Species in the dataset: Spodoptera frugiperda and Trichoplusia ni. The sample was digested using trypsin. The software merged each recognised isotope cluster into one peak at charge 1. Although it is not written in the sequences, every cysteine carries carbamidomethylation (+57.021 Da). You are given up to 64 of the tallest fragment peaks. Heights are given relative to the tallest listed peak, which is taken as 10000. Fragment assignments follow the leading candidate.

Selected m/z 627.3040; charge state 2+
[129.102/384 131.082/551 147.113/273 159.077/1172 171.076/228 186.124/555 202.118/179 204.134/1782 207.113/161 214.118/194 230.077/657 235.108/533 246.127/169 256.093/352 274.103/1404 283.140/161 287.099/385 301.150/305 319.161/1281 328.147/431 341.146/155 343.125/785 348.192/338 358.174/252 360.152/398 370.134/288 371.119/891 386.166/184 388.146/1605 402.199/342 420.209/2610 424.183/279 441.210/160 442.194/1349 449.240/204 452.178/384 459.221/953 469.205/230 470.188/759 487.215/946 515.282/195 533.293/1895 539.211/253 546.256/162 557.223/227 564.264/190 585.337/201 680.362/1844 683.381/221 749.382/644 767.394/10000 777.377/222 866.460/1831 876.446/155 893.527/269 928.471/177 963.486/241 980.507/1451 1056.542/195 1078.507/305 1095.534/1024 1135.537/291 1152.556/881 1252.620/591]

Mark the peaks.
y1	147.113
y2	204.134
y3	319.161
y4	420.209
y5	533.293
y6	680.362
y7	767.394
y8	866.460
y9	980.507
y10	1095.534
y11	1152.556
b2	159.077
b3	274.103
b4	388.146
b5	487.215
y1-H2O	129.102
y2-H2O	186.124
y3-H2O	301.150
y4-H2O	402.199
y5-H2O	515.282
y7-H2O	749.382
y9-NH3	963.486
y10-NH3	1078.507
y11-NH3	1135.537
b3-H2O	256.093
b4-H2O	370.134
b4-NH3	371.119
b5-H2O	469.205
b5-NH3	470.188
b6-NH3	557.223
a2	131.082
a4	360.152
a5	459.221
int SF-CO	207.113
int NV	214.118
int DN	230.077
int SF	235.108
int GDN	287.099
int SFL	348.192
int GDNV	386.166
int SFLT	449.240

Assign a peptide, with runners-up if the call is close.
TGDNVSFLTN(+0.98)GK (confidence 99%)

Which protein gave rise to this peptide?
FK506-binding protein (LOC113503552, A0A7E5WM09, Trichoplusia ni), residues 70 to 81 (shared; other genes: 1).